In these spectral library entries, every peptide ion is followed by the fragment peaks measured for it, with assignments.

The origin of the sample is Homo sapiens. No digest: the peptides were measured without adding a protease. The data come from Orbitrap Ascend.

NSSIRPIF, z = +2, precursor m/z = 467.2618
<pre>
mz: 115.050; i: 3
mz: 120.081; i: 22; assignment: immonium F
mz: 129.066; i: 4
mz: 129.102; i: 4
mz: 132.102; i: 5
mz: 157.061; i: 9
mz: 166.086; i: 21; assignment: y1
mz: 167.045; i: 2
mz: 173.129; i: 3
mz: 174.088; i: 15; assignment: a2
mz: 183.149; i: 7; assignment: int PI-CO
mz: 184.073; i: 3; assignment: b2-H2O
mz: 185.056; i: 5; assignment: b2-NH3
mz: 202.082; i: 12; assignment: b2
mz: 203.139; i: 3
mz: 211.144; i: 3; assignment: int PI
mz: 225.051; i: 5
mz: 253.093; i: 3
mz: 253.166; i: 3
mz: 270.192; i: 2; assignment: int IR
mz: 271.104; i: 4; assignment: b3-H2O
mz: 303.145; i: 2
mz: 357.225; i: 6; assignment: int SIR
mz: 376.224; i: 7; assignment: y3
mz: 401.732; i: 2; assignment: y7-NH3²⁺
mz: 435.230; i: 2
mz: 444.255; i: 2; assignment: int SSIR
mz: 482.235; i: 3
mz: 532.324; i: 22; assignment: y4
mz: 539.365; i: 2
mz: 541.271; i: 3; assignment: b5-NH3
mz: 546.342; i: 4
mz: 549.352; i: 2
mz: 558.298; i: 6; assignment: b5
mz: 567.360; i: 3
mz: 585.373; i: 2
mz: 606.353; i: 2
mz: 617.377; i: 6
mz: 636.382; i: 2
mz: 638.325; i: 3; assignment: b6-NH3
mz: 645.409; i: 51; assignment: y5
mz: 654.393; i: 3
mz: 664.380; i: 4
mz: 672.355; i: 2
mz: 692.373; i: 9
mz: 723.417; i: 9
mz: 731.421; i: 14
mz: 732.440; i: 100; assignment: y6
mz: 734.387; i: 2
mz: 740.444; i: 7; assignment: a7
mz: 750.430; i: 2; assignment: b7-H2O
mz: 751.412; i: 7; assignment: b7-NH3
mz: 757.434; i: 2
mz: 768.437; i: 10; assignment: b7
mz: 774.464; i: 11
mz: 785.433; i: 2
mz: 801.463; i: 3; assignment: y7-H2O
mz: 802.460; i: 13
mz: 819.473; i: 30; assignment: y7
mz: 820.332; i: 4
mz: 829.458; i: 47
mz: 870.482; i: 13
mz: 897.492; i: 6
mz: 915.502; i: 6
</pre>
Certainty: almost certain

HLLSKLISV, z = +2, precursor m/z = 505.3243
<pre>
mz: 110.071; i: 16; assignment: immonium H
mz: 118.086; i: 9; assignment: y1
mz: 120.081; i: 16
mz: 129.103; i: 6
mz: 133.086; i: 5
mz: 136.076; i: 5
mz: 149.045; i: 8
mz: 173.129; i: 8
mz: 183.113; i: 9
mz: 189.087; i: 7
mz: 199.181; i: 7
mz: 201.124; i: 5
mz: 205.119; i: 17; assignment: y2
mz: 212.104; i: 5
mz: 223.156; i: 21; assignment: a2
mz: 229.118; i: 28
mz: 248.034; i: 15
mz: 251.150; i: 27; assignment: b2
mz: 281.051; i: 15
mz: 283.048; i: 17
mz: 292.061; i: 14
mz: 299.062; i: 5
mz: 301.060; i: 5
mz: 319.188; i: 5
mz: 336.087; i: 8
mz: 337.721; i: 12; assignment: b6-H2O²⁺
mz: 364.235; i: 4; assignment: b3
mz: 400.984; i: 9
mz: 417.036; i: 10
mz: 418.997; i: 5
mz: 442.304; i: 8; assignment: int LLSK
mz: 446.785; i: 4; assignment: b8²⁺
mz: 453.207; i: 4
mz: 487.135; i: 30
mz: 496.320; i: 4; assignment: precursor-H2O²⁺
mz: 496.813; i: 8; assignment: precursor-NH3²⁺
mz: 555.387; i: 10
mz: 566.294; i: 12
mz: 579.363; i: 5; assignment: b5
mz: 637.369; i: 7
mz: 665.363; i: 37
mz: 674.438; i: 9; assignment: b6-H2O
mz: 691.439; i: 6
mz: 692.447; i: 9; assignment: b6
mz: 693.360; i: 6
mz: 736.432; i: 5
mz: 746.423; i: 5
mz: 759.498; i: 22; assignment: y7
mz: 764.430; i: 27
mz: 777.535; i: 29; assignment: a7
mz: 790.329; i: 7
mz: 791.477; i: 6
mz: 793.472; i: 5
mz: 805.530; i: 21; assignment: b7
mz: 834.354; i: 9
mz: 877.400; i: 5
mz: 878.386; i: 9
mz: 893.476; i: 24
mz: 910.485; i: 5
mz: 910.574; i: 17
mz: 922.404; i: 4
mz: 1009.467; i: 37
mz: 1009.555; i: 19
mz: 1009.642; i: 100; assignment: precursor
</pre>
Certainty: almost certain

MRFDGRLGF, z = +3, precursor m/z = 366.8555
<pre>
mz: 115.087; i: 3
mz: 120.081; i: 100; assignment: immonium F
mz: 133.086; i: 3
mz: 155.070; i: 3
mz: 166.086; i: 20; assignment: y1
mz: 177.102; i: 7
mz: 197.104; i: 4
mz: 214.130; i: 3; assignment: int GR
mz: 223.108; i: 8; assignment: y2
mz: 223.166; i: 3
mz: 271.122; i: 20; assignment: b2-NH3
mz: 271.144; i: 3; assignment: y7³⁺
mz: 288.149; i: 11; assignment: b2
mz: 290.212; i: 4
mz: 307.238; i: 4
mz: 313.144; i: 3
mz: 324.265; i: 10
mz: 331.154; i: 5
mz: 333.218; i: 3
mz: 347.219; i: 3
mz: 350.244; i: 32
mz: 355.165; i: 3
mz: 359.219; i: 4
mz: 384.236; i: 5; assignment: int GRLG
mz: 402.247; i: 4
mz: 419.204; i: 10; assignment: int RFD
mz: 429.189; i: 3
mz: 492.293; i: 4; assignment: y4
mz: 549.315; i: 36; assignment: y5
mz: 550.245; i: 16; assignment: b4
mz: 607.266; i: 8; assignment: b5
mz: 613.368; i: 6
mz: 615.300; i: 3
mz: 624.292; i: 10
mz: 632.327; i: 3
mz: 641.364; i: 11
mz: 646.331; i: 4; assignment: y6-H2O
mz: 664.342; i: 20; assignment: y6
mz: 697.317; i: 11
mz: 720.361; i: 8
mz: 735.372; i: 9; assignment: a6
mz: 740.432; i: 7
mz: 745.357; i: 12; assignment: b6-H2O
mz: 746.339; i: 8; assignment: b6-NH3
mz: 763.367; i: 73; assignment: b6
mz: 803.418; i: 5
mz: 811.410; i: 6; assignment: y7
mz: 820.443; i: 17
mz: 823.368; i: 3
mz: 830.432; i: 8
mz: 848.456; i: 15; assignment: a7
mz: 853.517; i: 4
mz: 868.444; i: 6
mz: 876.454; i: 7; assignment: b7
mz: 885.469; i: 4
mz: 887.466; i: 6
mz: 889.484; i: 4
mz: 905.478; i: 29; assignment: a8
mz: 915.463; i: 9; assignment: b8-H2O
mz: 933.472; i: 54; assignment: b8
mz: 950.485; i: 11; assignment: y8-NH3
mz: 960.472; i: 3
mz: 967.511; i: 66; assignment: y8
mz: 977.495; i: 25
</pre>
Certainty: almost certain

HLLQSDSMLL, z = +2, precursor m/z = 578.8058
<pre>
mz: 120.081; i: 16
mz: 129.103; i: 4
mz: 132.102; i: 9; assignment: y1
mz: 133.086; i: 11
mz: 136.076; i: 33
mz: 165.055; i: 6
mz: 182.082; i: 7
mz: 184.073; i: 34
mz: 199.181; i: 5
mz: 205.119; i: 4
mz: 217.106; i: 7
mz: 217.137; i: 4
mz: 219.081; i: 6
mz: 223.156; i: 6; assignment: a2
mz: 242.150; i: 5
mz: 245.186; i: 13; assignment: y2
mz: 249.160; i: 14
mz: 251.151; i: 9; assignment: b2
mz: 261.131; i: 8
mz: 263.107; i: 8
mz: 302.135; i: 4
mz: 305.158; i: 12
mz: 307.134; i: 6
mz: 349.184; i: 8
mz: 355.070; i: 11
mz: 364.235; i: 5; assignment: b3
mz: 391.196; i: 10; assignment: b7²⁺
mz: 393.210; i: 12
mz: 408.678; i: 5
mz: 437.236; i: 11
mz: 488.195; i: 5
mz: 520.278; i: 11
mz: 521.256; i: 4
mz: 565.283; i: 4
mz: 609.307; i: 6
mz: 628.367; i: 5
mz: 653.331; i: 5
mz: 694.351; i: 5; assignment: b6
mz: 713.127; i: 15
mz: 741.388; i: 7
mz: 763.375; i: 29; assignment: b7-H2O
mz: 781.386; i: 56; assignment: b7
mz: 785.412; i: 4
mz: 836.430; i: 7
mz: 847.445; i: 6
mz: 863.467; i: 5
mz: 884.433; i: 7; assignment: a8
mz: 891.481; i: 7
mz: 893.463; i: 5
mz: 894.416; i: 41; assignment: b8-H2O
mz: 897.482; i: 10
mz: 912.425; i: 100; assignment: b8
mz: 935.502; i: 33
mz: 937.489; i: 4
mz: 938.464; i: 4
mz: 942.526; i: 5
mz: 979.532; i: 40
mz: 993.389; i: 24
mz: 1023.550; i: 32
mz: 1025.509; i: 19; assignment: b9
mz: 1067.585; i: 6
mz: 1111.617; i: 8
mz: 1156.453; i: 40
mz: 1156.624; i: 57
</pre>
Certainty: almost certain

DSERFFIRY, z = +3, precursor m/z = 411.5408
<pre>
mz: 120.081; i: 64; assignment: immonium F
mz: 123.081; i: 3
mz: 129.102; i: 5
mz: 130.050; i: 5
mz: 133.086; i: 5
mz: 133.101; i: 9
mz: 135.034; i: 4
mz: 136.076; i: 11; assignment: immonium Y
mz: 151.112; i: 8
mz: 155.070; i: 3
mz: 161.096; i: 3
mz: 163.075; i: 4
mz: 175.071; i: 12; assignment: a2
mz: 175.119; i: 5
mz: 197.117; i: 3
mz: 204.121; i: 3
mz: 221.080; i: 4
mz: 223.094; i: 4
mz: 230.114; i: 4
mz: 243.032; i: 4
mz: 253.166; i: 5
mz: 271.154; i: 100
mz: 288.203; i: 8
mz: 321.156; i: 6; assignment: y2-NH3
mz: 328.704; i: 4
mz: 331.165; i: 6
mz: 338.183; i: 14; assignment: y2
mz: 357.169; i: 3
mz: 363.155; i: 4
mz: 370.107; i: 3
mz: 373.185; i: 3; assignment: int SER
mz: 375.182; i: 5
mz: 393.134; i: 6
mz: 393.187; i: 4
mz: 402.237; i: 5
mz: 425.241; i: 5
mz: 451.265; i: 48; assignment: y3
mz: 451.757; i: 6
mz: 453.173; i: 4
mz: 460.989; i: 9
mz: 470.199; i: 5; assignment: b4-H2O
mz: 488.210; i: 5; assignment: b4
mz: 516.279; i: 5
mz: 530.236; i: 3
mz: 545.041; i: 12
mz: 558.234; i: 7
mz: 582.343; i: 4
mz: 598.337; i: 20; assignment: y4
mz: 674.407; i: 6
mz: 693.384; i: 15
mz: 738.446; i: 7
mz: 745.403; i: 12; assignment: y5
mz: 762.400; i: 4
mz: 776.456; i: 29
mz: 793.483; i: 29
mz: 804.453; i: 21
mz: 821.475; i: 83
mz: 867.484; i: 30
mz: 936.499; i: 4
mz: 954.513; i: 24
mz: 1012.535; i: 16; assignment: y7-H2O
mz: 1030.546; i: 73; assignment: y7
mz: 1117.580; i: 76; assignment: y8
mz: 1127.562; i: 12
</pre>
Certainty: almost certain